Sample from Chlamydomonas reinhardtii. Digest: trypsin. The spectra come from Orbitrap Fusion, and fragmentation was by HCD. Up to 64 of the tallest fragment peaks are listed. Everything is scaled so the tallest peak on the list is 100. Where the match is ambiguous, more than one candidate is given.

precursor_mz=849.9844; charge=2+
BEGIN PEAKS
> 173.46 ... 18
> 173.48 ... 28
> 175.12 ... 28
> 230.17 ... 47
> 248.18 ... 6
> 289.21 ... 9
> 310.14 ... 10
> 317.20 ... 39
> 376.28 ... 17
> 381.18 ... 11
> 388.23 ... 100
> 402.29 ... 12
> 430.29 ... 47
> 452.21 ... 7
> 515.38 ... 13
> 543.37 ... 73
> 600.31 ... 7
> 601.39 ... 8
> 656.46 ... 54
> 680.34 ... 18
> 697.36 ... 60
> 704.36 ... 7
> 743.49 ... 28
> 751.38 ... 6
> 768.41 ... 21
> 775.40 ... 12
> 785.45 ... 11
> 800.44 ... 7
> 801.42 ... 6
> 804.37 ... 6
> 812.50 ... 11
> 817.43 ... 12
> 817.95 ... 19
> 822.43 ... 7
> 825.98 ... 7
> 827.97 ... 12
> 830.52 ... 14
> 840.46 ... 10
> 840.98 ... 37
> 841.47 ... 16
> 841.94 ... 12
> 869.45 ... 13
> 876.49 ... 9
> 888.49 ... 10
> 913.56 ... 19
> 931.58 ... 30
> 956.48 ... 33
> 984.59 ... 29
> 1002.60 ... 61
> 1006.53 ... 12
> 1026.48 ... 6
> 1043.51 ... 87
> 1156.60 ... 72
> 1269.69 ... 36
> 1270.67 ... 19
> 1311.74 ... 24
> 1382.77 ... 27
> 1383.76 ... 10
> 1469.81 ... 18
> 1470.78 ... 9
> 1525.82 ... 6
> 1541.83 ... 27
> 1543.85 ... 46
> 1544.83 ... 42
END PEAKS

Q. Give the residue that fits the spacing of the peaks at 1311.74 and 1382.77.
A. A difference of 71.03 is observed; it matches alanine (A), residue mass 71.04.

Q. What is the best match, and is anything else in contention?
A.
1) (tmt)-SLLLSSTAPPDAAAR [0.99]

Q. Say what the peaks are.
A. {"175.12": "y1", "388.23": "y4", "600.31": "y6", "697.36": "y7", "869.45": "y9", "956.48": "y10", "1043.51": "y11", "1156.60": "y12", "1269.69": "y13", "317.20": "b1", "430.29": "b2", "543.37": "b3", "656.46": "b4", "743.49": "b5", "830.52": "b6", "931.58": "b7", "1002.60": "b8", "1311.74": "b11", "1382.77": "b12", "680.34": "y7-NH3", "751.38": "y8-NH3", "1026.48": "y11-NH3", "812.50": "b6-H2O", "913.56": "b7-H2O", "984.59": "b8-H2O", "289.21": "a1", "402.29": "a2", "515.38": "a3", "840.98": "p-H2O²⁺", "841.47": "p-NH3²⁺", "310.14": "PPD internal", "381.18": "APPD internal", "452.21": "PPDAA internal", "230.17": "whole tag"}

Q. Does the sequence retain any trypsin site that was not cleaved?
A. None present.

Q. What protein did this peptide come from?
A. Uncharacterized protein (CHLRE_04g215500v5, A0A2K3DTP8), residues 523 to 537.